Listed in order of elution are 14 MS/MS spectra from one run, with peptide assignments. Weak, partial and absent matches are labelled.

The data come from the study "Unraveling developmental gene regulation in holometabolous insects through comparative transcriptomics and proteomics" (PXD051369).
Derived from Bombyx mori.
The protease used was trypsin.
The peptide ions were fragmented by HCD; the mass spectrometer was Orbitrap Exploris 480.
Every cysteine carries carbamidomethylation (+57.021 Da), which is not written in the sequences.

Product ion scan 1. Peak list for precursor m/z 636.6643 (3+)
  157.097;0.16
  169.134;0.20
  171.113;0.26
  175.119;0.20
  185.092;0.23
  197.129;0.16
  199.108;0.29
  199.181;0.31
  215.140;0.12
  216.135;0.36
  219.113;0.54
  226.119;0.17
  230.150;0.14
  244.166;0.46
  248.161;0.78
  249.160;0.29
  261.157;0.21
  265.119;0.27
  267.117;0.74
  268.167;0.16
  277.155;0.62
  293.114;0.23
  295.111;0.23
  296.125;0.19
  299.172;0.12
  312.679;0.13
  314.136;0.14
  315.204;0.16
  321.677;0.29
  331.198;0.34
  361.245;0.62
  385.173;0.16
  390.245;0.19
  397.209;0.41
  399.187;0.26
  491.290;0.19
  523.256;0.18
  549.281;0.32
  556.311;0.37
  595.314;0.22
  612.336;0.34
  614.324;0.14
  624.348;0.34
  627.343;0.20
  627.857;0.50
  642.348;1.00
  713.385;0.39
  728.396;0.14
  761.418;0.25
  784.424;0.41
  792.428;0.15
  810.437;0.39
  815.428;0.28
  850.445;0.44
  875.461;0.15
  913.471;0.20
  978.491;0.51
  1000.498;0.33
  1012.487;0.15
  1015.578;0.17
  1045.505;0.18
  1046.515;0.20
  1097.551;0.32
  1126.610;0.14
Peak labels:
m/z 244.166: y2
m/z 315.204: y3
m/z 642.348: y6
m/z 321.677: y6 2+
m/z 713.385: y7
m/z 784.424: y8
m/z 913.471: y9
m/z 1000.498: y10
m/z 1097.551: y11
m/z 549.281: y11 2+
m/z 216.135: b2
m/z 157.097: b3 2+
m/z 612.336: b6
m/z 810.437: b8
m/z 199.108: b2-NH3
m/z 595.314: b6-NH3
m/z 792.428: b8-H2O
m/z 397.209: b8-NH3 2+
m/z 268.167: int(PVA)
m/z 296.125: int(PSE-H2O)
m/z 314.136: int(PSE)
m/z 385.173: int(PSEA)
m/z 399.187: int(AEPT)
Best candidate: SKPVAEPTPSEAAPTEAPK as its M+1 isotope [confident, 99%]
Monoisotopic mass: 1905.9684 Da
Matched intensity: 38%
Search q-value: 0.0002

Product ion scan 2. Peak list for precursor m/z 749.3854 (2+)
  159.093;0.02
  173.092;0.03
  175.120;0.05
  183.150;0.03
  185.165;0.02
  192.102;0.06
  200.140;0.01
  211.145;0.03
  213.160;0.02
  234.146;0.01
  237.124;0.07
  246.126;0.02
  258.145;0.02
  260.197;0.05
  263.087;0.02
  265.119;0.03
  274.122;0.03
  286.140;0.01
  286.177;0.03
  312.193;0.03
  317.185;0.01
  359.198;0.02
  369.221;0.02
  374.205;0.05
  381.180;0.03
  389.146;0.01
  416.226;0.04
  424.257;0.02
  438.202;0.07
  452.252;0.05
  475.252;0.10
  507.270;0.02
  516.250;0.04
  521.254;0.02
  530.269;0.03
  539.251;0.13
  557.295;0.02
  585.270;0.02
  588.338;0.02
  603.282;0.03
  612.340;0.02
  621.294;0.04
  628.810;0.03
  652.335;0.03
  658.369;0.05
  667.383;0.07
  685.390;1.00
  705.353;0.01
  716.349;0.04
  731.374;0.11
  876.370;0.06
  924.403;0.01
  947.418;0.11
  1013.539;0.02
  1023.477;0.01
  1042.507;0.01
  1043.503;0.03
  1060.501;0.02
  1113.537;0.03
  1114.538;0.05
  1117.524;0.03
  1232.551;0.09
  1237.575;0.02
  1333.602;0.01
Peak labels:
m/z 260.197: y2
m/z 1013.539: y9
m/z 507.270: y9 2+
m/z 612.340: y11 2+
m/z 621.294: b6
m/z 924.403: b9
m/z 1023.477: b10
m/z 1237.575: b12
m/z 685.390: y6-NH3
m/z 603.282: b6-H2O
Best candidate: DASPLHSSEVVDLK as its M+1 isotope [unlikely, 35%]

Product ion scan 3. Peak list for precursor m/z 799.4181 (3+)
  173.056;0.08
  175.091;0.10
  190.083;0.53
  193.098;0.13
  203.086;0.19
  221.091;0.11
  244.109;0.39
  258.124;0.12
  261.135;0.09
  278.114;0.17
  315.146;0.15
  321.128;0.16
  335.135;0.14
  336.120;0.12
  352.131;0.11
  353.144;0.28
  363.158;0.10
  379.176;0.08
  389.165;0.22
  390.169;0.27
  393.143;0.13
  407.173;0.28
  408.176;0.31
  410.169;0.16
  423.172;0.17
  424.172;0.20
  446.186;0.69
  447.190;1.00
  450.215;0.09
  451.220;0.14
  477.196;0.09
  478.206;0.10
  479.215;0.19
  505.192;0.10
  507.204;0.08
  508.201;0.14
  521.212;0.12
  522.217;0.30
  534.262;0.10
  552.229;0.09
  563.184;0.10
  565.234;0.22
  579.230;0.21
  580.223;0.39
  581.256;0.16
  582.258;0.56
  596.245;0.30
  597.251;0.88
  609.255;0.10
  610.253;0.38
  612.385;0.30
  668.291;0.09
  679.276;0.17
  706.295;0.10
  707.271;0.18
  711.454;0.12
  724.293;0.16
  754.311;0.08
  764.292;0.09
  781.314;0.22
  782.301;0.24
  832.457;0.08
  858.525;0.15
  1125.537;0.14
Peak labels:
m/z 612.385: y5
m/z 711.454: y6
m/z 858.525: y7
Best candidate: AVAEHHSPQALEEHFVPLVQR as its M+2 isotope [possible, 60%]

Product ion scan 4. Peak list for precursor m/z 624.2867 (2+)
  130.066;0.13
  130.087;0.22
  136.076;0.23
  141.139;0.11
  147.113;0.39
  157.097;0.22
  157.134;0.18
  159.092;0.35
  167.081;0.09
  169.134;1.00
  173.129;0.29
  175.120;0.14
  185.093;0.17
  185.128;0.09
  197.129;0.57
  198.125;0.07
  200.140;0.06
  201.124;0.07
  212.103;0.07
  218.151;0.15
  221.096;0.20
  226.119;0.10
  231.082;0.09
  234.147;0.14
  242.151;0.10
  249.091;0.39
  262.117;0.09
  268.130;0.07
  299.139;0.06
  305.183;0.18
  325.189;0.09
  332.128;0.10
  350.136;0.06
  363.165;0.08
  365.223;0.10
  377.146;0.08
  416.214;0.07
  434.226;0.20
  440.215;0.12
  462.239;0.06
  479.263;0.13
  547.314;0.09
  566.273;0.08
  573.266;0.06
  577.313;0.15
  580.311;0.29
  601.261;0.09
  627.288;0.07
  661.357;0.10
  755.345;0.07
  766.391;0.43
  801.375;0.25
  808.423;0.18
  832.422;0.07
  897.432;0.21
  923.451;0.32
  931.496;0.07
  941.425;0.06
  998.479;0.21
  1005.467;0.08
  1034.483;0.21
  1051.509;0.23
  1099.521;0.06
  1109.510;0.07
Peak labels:
m/z 147.113: y1
m/z 218.151: y2
m/z 365.223: y3
m/z 479.263: y4
m/z 580.311: y5
m/z 766.391: y6
m/z 897.432: y7
m/z 998.479: y8
m/z 1099.521: y9
m/z 249.091: b2
m/z 350.136: b3
m/z 130.087: y1-NH3
m/z 200.140: y2-H2O
m/z 201.124: y2-NH3
m/z 462.239: y4-NH3
m/z 440.215: y7-H2O 2+
m/z 185.093: b2-CH4SO
m/z 231.082: b2-H2O
m/z 332.128: b3-H2O
m/z 221.096: a2
m/z 363.165: int(TNF)
m/z 159.092: imm(W)
Best candidate: M[+15.9949]TTMWTNFAK as its M+1 isotope [confident, 99%]
Monoisotopic mass: 1245.5522 Da
Matched intensity: 37%
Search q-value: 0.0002

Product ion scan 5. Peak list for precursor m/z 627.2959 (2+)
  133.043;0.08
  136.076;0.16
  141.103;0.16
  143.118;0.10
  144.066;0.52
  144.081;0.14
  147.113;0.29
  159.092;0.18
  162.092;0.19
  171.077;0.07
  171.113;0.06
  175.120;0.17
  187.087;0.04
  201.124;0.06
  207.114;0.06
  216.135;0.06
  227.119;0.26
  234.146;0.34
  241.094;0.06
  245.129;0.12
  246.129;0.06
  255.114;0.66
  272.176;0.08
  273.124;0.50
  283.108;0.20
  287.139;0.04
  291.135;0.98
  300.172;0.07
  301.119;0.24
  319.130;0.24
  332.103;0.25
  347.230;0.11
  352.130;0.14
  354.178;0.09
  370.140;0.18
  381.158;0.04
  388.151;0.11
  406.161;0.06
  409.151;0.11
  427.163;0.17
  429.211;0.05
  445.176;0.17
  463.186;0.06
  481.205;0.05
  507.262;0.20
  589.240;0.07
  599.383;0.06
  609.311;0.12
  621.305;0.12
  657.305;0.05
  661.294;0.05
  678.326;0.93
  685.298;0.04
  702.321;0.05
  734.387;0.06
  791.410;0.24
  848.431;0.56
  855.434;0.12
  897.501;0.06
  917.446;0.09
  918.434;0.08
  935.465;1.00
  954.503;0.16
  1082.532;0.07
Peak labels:
m/z 147.113: y1
m/z 234.146: y2
m/z 347.230: y3
m/z 507.262: y4
m/z 621.305: y5
m/z 678.326: y6
m/z 791.410: y7
m/z 848.431: y8
m/z 935.465: y9
m/z 1082.532: y10
m/z 319.130: b2
m/z 406.161: b3
m/z 463.186: b4
m/z 216.135: y2-H2O
m/z 661.294: y6-NH3
m/z 917.446: y9-H2O
m/z 918.434: y9-NH3
m/z 301.119: b2-H2O
m/z 388.151: b3-H2O
m/z 445.176: b4-H2O
m/z 144.066: a1
m/z 291.135: a2
m/z 143.118: int(GL-CO)
m/z 171.113: int(GL)
m/z 201.124: int(IS)
m/z 332.103: int(GNC)
m/z 133.043: imm(C(cam))
Best candidate: [+42.0106]-EFSGLGNCISK [probable, 85%]
Monoisotopic mass: 1252.5758 Da
Matched intensity: 59%
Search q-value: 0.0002

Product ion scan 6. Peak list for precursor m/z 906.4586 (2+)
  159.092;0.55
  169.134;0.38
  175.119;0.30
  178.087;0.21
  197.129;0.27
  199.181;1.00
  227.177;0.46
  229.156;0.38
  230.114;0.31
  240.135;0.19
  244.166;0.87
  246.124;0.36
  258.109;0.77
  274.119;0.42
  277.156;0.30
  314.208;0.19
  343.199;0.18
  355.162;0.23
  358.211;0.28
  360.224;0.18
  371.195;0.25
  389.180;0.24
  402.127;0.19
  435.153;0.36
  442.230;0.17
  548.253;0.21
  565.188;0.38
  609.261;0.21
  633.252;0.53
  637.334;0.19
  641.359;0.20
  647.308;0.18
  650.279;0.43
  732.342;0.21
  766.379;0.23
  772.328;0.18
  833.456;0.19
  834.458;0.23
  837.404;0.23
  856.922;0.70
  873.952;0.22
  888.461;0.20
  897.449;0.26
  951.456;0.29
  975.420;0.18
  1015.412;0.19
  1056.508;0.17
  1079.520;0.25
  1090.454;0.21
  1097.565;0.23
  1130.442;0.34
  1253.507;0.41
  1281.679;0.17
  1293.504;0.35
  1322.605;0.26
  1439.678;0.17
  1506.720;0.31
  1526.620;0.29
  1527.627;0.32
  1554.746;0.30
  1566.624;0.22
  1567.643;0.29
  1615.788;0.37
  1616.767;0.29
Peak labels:
m/z 244.166: y2
m/z 358.211: y3
m/z 833.456: y7
m/z 240.135: b2-NH3
m/z 355.162: b3-NH3
m/z 834.458: y7 isotope
Best candidate: KQDTDEFLTFVQNPK as its M+2 isotope [possible, 50%]

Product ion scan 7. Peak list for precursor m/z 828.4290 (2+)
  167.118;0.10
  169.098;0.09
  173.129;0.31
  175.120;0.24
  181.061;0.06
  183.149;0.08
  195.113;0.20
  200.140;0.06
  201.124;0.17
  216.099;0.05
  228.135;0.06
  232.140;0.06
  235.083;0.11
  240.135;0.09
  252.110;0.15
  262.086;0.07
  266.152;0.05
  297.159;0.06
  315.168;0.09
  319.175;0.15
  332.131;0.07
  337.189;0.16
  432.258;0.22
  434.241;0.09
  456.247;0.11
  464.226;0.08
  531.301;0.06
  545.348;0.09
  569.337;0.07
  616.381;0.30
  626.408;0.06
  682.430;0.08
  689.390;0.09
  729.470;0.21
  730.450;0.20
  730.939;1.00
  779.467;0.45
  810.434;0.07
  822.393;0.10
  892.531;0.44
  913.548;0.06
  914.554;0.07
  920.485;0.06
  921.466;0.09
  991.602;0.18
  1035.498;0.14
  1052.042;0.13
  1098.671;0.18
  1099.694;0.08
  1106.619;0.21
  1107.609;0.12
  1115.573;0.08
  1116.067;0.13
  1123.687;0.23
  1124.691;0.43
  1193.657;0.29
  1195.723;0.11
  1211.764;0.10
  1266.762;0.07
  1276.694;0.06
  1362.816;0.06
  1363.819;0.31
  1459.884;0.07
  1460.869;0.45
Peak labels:
m/z 175.120: y1
m/z 232.140: y2
m/z 319.175: y3
m/z 432.258: y4
m/z 545.348: y5
m/z 616.381: y6
m/z 729.470: y7
m/z 892.531: y8
m/z 991.602: y9
m/z 1106.619: y10
m/z 1193.657: y11
m/z 201.124: b2
m/z 315.168: b3
m/z 1276.694: y12-CH4SO
m/z 297.159: b3-H2O
m/z 173.129: a2
Best candidate: LSNM[+15.9949]SDVYIAIISGR as its M+1 isotope [confident, 99%]
Monoisotopic mass: 1653.8396 Da
Matched intensity: 31%
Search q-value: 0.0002

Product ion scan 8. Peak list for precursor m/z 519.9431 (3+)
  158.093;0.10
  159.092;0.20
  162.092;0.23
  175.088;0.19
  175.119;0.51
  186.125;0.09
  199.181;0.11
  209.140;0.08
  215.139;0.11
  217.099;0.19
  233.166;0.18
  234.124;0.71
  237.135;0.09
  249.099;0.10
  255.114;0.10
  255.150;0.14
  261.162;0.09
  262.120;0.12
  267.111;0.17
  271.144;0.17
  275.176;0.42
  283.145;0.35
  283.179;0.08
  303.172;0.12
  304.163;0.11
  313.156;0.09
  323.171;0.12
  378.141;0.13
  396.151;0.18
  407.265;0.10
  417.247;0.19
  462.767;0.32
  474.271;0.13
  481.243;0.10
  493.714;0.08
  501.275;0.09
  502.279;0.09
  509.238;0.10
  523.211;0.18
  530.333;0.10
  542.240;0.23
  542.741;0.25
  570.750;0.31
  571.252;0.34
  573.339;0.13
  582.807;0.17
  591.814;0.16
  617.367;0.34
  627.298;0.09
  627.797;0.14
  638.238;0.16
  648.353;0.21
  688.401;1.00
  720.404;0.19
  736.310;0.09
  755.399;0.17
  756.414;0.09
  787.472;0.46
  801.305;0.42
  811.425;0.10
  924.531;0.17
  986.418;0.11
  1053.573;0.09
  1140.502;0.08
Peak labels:
m/z 175.119: y1
m/z 304.163: y2
m/z 417.247: y3
m/z 530.333: y4
m/z 617.367: y5
m/z 688.401: y6
m/z 787.472: y7
m/z 924.531: y8
m/z 462.767: y8 2+
m/z 1053.573: y9
m/z 591.814: y10 2+
m/z 648.353: y11 2+
m/z 262.120: b2
m/z 158.093: y1-NH3
m/z 582.807: y10-H2O 2+
m/z 234.124: a2
m/z 378.141: int(EEH-H2O)
m/z 396.151: int(EEH)
m/z 509.238: int(LEEH)
Best candidate: NFLEEHVASLLER as its M+1 isotope [confident, 99%]
Monoisotopic mass: 1555.7995 Da
Matched intensity: 42%
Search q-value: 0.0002

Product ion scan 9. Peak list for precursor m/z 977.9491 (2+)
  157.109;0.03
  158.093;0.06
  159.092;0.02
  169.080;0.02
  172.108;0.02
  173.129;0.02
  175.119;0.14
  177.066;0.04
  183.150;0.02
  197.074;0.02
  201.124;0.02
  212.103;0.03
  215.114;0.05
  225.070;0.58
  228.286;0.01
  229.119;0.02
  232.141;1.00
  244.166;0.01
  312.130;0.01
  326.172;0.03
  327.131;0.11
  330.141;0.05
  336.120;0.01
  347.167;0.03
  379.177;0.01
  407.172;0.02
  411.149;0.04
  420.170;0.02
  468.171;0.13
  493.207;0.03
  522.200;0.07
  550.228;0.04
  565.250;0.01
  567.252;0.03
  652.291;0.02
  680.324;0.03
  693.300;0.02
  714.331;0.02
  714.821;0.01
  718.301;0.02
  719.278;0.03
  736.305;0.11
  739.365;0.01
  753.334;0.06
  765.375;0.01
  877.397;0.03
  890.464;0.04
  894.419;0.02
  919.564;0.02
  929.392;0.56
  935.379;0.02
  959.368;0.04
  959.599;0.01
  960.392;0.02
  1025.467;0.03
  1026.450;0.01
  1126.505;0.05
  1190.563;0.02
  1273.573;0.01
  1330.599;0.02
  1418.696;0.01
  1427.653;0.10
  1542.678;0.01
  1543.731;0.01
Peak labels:
m/z 175.119: y1
m/z 652.291: y5
m/z 765.375: y6
m/z 894.419: y7
m/z 1025.467: y8
m/z 1126.505: y9
m/z 1273.573: y10
m/z 1330.599: y11
m/z 1427.653: y12
m/z 714.331: y12 2+
m/z 1542.678: y13
m/z 877.397: y15 2+
m/z 201.124: b2
m/z 157.109: y1-H2O
m/z 158.093: y1-NH3
m/z 173.129: a2
Best candidate: TVPNDPGFTMELSMQMR as its M+1 isotope [probable, 90%]
Monoisotopic mass: 1952.8794 Da
Matched intensity: 14%
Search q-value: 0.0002

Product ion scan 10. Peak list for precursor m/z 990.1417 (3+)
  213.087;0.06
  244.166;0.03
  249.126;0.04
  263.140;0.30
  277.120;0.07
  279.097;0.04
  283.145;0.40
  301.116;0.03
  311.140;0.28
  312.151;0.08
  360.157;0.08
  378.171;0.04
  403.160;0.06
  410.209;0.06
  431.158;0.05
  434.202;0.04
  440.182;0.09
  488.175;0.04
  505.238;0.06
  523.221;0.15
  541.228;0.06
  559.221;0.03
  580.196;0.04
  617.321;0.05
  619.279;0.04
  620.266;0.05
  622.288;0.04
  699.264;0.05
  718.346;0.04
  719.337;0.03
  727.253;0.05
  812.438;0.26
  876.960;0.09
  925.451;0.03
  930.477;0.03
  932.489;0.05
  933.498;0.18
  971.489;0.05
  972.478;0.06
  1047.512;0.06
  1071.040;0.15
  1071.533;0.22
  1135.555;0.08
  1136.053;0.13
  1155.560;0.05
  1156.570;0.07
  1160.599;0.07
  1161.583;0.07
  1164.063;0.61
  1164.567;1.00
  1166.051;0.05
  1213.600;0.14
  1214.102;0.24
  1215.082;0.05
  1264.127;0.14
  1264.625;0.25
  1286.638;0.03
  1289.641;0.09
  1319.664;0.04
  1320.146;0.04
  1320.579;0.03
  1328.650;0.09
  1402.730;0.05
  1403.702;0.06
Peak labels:
m/z 617.321: y5
m/z 930.477: y8
m/z 1156.570: y10
m/z 812.438: y14 2+
m/z 876.960: y15 2+
m/z 933.498: y16 2+
m/z 1071.040: y18 2+
m/z 1135.555: y19 2+
m/z 1164.063: y20 2+
m/z 1213.600: y21 2+
m/z 1264.127: y22 2+
m/z 1328.650: y23 2+
m/z 311.140: b2
m/z 440.182: b3
m/z 541.228: b4
m/z 1155.560: y20-NH3 2+
m/z 1319.664: y23-H2O 2+
m/z 1320.146: y23-NH3 2+
m/z 523.221: b4-H2O
m/z 622.288: b5-H2O
m/z 283.145: a2
m/z 249.126: int(FE-CO)
m/z 277.120: int(FE)
m/z 360.157: int(FET-H2O)
m/z 378.171: int(FET)
m/z 1071.533: y18 2+ isotope
m/z 1136.053: y19 2+ isotope
m/z 1164.567: y20 2+ isotope
m/z 1214.102: y21 2+ isotope
m/z 1264.625: y22 2+ isotope
Best candidate: YFETVGECDIEPTLRPEALEQGWAR as its M+2 isotope [confident, 99%]
Monoisotopic mass: 2965.3916 Da
Matched intensity: 73%
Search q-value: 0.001

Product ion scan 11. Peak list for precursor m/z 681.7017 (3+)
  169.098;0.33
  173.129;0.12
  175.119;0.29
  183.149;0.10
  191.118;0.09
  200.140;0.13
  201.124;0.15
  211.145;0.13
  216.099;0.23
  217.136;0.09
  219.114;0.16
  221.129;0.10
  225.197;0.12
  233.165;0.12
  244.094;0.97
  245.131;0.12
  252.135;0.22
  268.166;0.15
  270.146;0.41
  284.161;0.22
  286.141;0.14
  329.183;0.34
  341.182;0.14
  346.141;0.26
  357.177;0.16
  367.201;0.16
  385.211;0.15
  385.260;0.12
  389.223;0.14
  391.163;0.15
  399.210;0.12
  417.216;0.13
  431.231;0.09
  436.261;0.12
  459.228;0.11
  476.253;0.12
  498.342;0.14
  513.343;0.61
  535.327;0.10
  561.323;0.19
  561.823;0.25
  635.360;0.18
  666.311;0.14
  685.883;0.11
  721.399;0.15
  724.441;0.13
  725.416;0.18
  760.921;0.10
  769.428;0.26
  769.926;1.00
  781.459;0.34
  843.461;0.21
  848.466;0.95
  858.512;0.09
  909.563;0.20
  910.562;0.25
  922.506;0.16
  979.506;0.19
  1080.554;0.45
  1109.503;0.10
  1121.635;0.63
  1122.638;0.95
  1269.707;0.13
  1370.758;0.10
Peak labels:
m/z 175.119: y1
m/z 385.260: y3
m/z 498.342: y4
m/z 724.441: y6
m/z 781.459: y7
m/z 909.563: y8
m/z 1121.635: y10
m/z 561.323: y10 2+
m/z 769.428: y14 2+
m/z 244.094: b3
m/z 357.177: b4
m/z 760.921: y14-NH3 2+
m/z 216.099: a3
m/z 329.183: a4
m/z 252.135: int(PAT-H2O)
m/z 270.146: int(PAT)
m/z 286.141: int(GDL)
m/z 341.182: int(PDK)
m/z 417.216: int(FPAT)
m/z 561.823: y10 2+ isotope
m/z 769.926: y14 2+ isotope
m/z 910.562: y8 isotope
m/z 1122.638: y10 isotope
Best candidate: AGDLFPATFPDKGPELPLR as its M+2 isotope [confident, 99%]
Monoisotopic mass: 2040.0680 Da
Matched intensity: 51%
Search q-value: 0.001

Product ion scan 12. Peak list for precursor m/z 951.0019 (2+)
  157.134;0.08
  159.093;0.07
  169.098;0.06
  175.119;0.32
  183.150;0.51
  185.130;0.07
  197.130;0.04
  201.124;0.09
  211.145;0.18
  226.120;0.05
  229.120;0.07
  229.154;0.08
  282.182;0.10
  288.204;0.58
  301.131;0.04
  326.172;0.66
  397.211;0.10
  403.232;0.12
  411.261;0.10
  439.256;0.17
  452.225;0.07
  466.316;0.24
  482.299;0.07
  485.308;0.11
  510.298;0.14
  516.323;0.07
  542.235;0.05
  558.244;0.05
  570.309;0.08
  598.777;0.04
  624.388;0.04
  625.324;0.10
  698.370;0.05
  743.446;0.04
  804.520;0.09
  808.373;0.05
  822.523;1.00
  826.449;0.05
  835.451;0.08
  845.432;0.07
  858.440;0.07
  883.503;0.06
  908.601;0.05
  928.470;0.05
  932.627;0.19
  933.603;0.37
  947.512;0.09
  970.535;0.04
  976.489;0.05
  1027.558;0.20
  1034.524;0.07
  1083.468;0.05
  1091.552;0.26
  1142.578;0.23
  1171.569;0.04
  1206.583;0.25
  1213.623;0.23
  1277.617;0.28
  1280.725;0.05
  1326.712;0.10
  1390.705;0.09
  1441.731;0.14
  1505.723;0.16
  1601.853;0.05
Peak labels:
m/z 175.119: y1
m/z 288.204: y2
m/z 403.232: y3
m/z 516.323: y4
m/z 743.446: y6
m/z 947.512: y8
m/z 1034.524: y9
m/z 1091.552: y10
m/z 1206.583: y11
m/z 1277.617: y12
m/z 1390.705: y13
m/z 1505.723: y14
m/z 858.440: y16 2+
m/z 185.130: b2
m/z 282.182: b3
m/z 510.298: b5
m/z 883.503: y8-CH4SO
m/z 970.535: y9-CH4SO
m/z 1027.558: y10-CH4SO
m/z 1142.578: y11-CH4SO
m/z 1213.623: y12-CH4SO
m/z 1326.712: y13-CH4SO
m/z 1441.731: y14-CH4SO
m/z 157.134: a2
m/z 482.299: a5
m/z 326.172: int(PID)
m/z 397.211: int(APID)
m/z 439.256: int(PIDL)
m/z 625.324: int(PIDLAD)
Best candidate: IAPIDLADGSGM[+15.9949]NLLDIR as its M+1 isotope [confident, 99%]
Monoisotopic mass: 1898.9772 Da
Matched intensity: 54%
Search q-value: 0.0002

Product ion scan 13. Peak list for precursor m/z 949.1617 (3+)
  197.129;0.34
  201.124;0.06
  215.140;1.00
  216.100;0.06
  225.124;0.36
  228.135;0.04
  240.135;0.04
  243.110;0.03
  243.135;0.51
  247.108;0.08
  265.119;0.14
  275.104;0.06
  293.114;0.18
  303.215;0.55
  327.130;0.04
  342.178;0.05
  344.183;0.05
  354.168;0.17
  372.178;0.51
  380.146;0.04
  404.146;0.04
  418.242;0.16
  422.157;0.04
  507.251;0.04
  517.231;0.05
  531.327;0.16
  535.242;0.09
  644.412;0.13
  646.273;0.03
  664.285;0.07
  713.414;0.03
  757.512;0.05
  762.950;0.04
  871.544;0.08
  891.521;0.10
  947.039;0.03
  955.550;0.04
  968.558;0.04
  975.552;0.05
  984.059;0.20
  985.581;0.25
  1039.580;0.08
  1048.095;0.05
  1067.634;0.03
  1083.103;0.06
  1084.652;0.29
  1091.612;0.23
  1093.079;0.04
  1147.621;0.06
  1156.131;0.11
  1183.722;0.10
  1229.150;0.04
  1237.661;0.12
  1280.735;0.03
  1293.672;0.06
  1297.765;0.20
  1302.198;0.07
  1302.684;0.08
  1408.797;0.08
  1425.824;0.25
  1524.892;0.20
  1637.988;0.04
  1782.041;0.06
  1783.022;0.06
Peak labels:
m/z 303.215: y2
m/z 418.242: y3
m/z 531.327: y4
m/z 644.412: y5
m/z 871.544: y7
m/z 985.581: y8
m/z 1084.652: y9
m/z 1183.722: y10
m/z 1297.765: y11
m/z 1425.824: y12
m/z 713.414: y12 2+
m/z 1524.892: y13
m/z 762.950: y13 2+
m/z 1637.988: y14
m/z 1782.041: y16
m/z 891.521: y16 2+
m/z 955.550: y17 2+
m/z 984.059: y18 2+
m/z 1048.095: y19 2+
m/z 1091.612: y20 2+
m/z 1156.131: y21 2+
m/z 1237.661: y22 2+
m/z 243.135: b2
m/z 372.178: b3
m/z 535.242: b4
m/z 664.285: b5
m/z 968.558: y8-NH3
m/z 1067.634: y9-NH3
m/z 1280.735: y11-NH3
m/z 1408.797: y12-NH3
m/z 947.039: y17-NH3 2+
m/z 975.552: y18-NH3 2+
m/z 1039.580: y19-NH3 2+
m/z 1147.621: y21-NH3 2+
m/z 1229.150: y22-NH3 2+
m/z 1293.672: y23-NH3 2+
m/z 225.124: b2-H2O
m/z 354.168: b3-H2O
m/z 517.231: b4-H2O
m/z 646.273: b5-H2O
m/z 215.140: a2
m/z 344.183: a3
m/z 507.251: a4
m/z 201.124: int(SI)
m/z 216.100: int(SQ)
m/z 228.135: int(VQ)
m/z 243.110: int(QN)
m/z 265.119: int(EY-CO)
m/z 275.104: int(EY-H2O)
m/z 293.114: int(EY)
m/z 342.178: int(VQN)
m/z 380.146: int(YES)
m/z 404.146: int(EYE-H2O)
m/z 422.157: int(EYE)
Best candidate: [+42.0106]-SLEYESQGQGSIVQNVVNNLIIDKR [probable, 85%]
Monoisotopic mass: 2844.4618 Da
Matched intensity: 90%
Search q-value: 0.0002

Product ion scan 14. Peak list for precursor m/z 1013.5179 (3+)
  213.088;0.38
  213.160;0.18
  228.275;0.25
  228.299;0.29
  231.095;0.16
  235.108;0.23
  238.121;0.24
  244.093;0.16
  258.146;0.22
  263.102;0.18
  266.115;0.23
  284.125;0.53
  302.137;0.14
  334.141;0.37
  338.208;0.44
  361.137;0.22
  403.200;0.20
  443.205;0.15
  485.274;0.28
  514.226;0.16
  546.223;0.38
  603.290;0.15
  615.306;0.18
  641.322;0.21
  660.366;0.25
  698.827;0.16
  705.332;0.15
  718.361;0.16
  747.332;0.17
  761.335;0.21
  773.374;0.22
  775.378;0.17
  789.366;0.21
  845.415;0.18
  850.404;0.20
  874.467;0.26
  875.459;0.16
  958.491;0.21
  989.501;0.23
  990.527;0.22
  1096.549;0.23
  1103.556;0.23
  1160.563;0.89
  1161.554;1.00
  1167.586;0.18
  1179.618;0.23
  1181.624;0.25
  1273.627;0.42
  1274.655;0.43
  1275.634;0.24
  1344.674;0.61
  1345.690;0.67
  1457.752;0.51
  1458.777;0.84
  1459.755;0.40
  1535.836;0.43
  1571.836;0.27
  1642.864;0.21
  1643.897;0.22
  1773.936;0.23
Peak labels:
m/z 660.366: y5
m/z 874.467: y7
m/z 989.501: y8
m/z 1160.563: y10
m/z 1273.627: y11
m/z 1344.674: y12
m/z 1457.752: y13
m/z 231.095: b2
m/z 302.137: b3
m/z 213.088: b2-H2O
m/z 284.125: b3-H2O
m/z 546.223: b5-H2O
m/z 845.415: b8-H2O
m/z 258.146: int(SVA)
m/z 334.141: int(AFD)
Best candidate: ETAFDISVASEIMAILALGNDVDDIKER as its M+3 isotope [probable, 90%]
Monoisotopic mass: 3034.5169 Da
Matched intensity: 32%
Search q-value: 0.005